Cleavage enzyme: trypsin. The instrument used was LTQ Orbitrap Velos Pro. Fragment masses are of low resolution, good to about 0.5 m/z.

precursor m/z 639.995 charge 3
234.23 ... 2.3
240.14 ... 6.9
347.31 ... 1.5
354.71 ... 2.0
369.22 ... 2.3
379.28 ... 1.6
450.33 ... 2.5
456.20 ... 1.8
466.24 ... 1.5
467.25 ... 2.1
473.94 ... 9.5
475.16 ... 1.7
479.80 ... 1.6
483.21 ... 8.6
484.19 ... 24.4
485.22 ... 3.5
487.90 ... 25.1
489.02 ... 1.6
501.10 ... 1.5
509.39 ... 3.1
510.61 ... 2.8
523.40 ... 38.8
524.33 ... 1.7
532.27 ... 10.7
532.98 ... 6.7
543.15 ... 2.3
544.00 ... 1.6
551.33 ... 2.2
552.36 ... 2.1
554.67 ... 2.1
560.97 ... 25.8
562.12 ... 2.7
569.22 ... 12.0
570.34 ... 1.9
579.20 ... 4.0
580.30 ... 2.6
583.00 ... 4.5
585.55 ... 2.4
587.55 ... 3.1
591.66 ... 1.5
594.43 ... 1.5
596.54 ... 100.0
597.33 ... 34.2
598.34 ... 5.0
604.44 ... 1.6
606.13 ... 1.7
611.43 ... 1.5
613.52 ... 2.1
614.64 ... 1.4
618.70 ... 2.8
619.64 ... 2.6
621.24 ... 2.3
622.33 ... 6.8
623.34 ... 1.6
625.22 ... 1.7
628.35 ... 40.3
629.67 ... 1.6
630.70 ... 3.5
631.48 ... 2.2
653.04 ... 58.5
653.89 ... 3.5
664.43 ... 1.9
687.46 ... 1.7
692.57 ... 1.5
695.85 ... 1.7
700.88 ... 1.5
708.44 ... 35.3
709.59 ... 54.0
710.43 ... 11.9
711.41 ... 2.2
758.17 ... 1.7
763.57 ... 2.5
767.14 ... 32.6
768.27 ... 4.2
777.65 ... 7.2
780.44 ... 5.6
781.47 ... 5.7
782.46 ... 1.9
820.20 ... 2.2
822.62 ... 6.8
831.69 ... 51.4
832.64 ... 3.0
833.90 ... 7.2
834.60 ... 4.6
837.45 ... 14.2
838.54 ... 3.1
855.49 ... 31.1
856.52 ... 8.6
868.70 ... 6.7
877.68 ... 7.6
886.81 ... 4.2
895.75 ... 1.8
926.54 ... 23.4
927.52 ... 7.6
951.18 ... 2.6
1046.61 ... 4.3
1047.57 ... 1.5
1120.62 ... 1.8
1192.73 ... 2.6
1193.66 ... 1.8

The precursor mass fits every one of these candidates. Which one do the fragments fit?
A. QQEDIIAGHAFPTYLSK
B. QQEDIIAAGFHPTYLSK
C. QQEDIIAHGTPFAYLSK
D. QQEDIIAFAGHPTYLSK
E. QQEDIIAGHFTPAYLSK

A.

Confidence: 0.99
Fragment annotation:
234.23 → y2
240.14 → b2-NH3
369.22 → b3-NH3
483.21 → b4-H2O
484.19 → b4-NH3
485.22 → b4-NH3 M+1
487.90 → b9-H2O(2+)
523.40 → b10-H2O(2+) or y9-H2O(2+)
532.27 → y9(2+) or b10(2+)
560.97 → y10(2+)
596.54 → y11(2+)
653.04 → y12(2+)
708.44 → y6
709.59 → y13(2+)
767.14 → y14(2+)
780.44 → b7-H2O
781.47 → b7-NH3
782.46 → b7-NH3 M+1
831.69 → y15(2+)
837.45 → y7-H2O or b8-H2O
855.49 → y7 or b8
926.54 → y8
927.52 → y8 M+1